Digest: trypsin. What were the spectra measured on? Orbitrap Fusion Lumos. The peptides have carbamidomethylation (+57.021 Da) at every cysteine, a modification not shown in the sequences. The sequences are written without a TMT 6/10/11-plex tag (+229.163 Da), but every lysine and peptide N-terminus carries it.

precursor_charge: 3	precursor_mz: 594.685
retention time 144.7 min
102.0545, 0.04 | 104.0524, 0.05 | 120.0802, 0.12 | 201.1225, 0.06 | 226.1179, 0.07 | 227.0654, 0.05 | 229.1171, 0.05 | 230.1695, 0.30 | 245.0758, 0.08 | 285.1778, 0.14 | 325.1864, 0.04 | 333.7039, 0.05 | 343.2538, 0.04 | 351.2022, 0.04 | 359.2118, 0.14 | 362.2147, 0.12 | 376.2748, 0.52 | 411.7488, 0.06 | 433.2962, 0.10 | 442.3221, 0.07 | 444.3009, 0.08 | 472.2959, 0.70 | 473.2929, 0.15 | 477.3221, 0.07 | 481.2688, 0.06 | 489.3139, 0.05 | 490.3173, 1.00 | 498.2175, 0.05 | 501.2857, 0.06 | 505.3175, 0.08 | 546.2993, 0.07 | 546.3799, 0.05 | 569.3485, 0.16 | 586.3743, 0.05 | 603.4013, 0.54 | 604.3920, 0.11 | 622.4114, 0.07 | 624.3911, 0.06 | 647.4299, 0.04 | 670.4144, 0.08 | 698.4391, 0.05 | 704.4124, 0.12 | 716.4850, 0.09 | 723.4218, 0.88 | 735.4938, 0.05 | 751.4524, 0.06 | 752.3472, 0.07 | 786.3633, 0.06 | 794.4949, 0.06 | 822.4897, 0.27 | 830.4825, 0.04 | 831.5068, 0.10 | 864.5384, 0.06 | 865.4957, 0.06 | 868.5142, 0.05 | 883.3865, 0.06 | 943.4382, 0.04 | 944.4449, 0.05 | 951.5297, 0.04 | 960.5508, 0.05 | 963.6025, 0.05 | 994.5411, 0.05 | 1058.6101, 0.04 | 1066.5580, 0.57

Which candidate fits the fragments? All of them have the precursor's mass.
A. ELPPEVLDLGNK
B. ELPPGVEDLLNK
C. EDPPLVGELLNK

Candidate B. Per candidate, the matched b and y ions number 5 for A, 13 for B and 6 for C.

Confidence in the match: 0.99
Interpreted peaks: 376.2748 y1; 490.3173 y2; 603.4013 y3; 716.4850 y4; 831.5068 y5; 960.5508 y6; 359.2118 b1; 472.2959 b2; 569.3485 b3; 723.4218 b5; 822.4897 b6; 951.5297 b7; 1066.5580 b8; 473.2929 y2-17; 586.3743 y3-17; 444.3009 a2; 794.4949 a6; 201.1225 int. VE-28; 227.0654 int. ED-18; 229.1171 int. VE; 245.0758 int. ED; 351.2022 int. PPGV; 498.2175 int. PGVED; 102.0545 immonium E; 230.1695 whole tag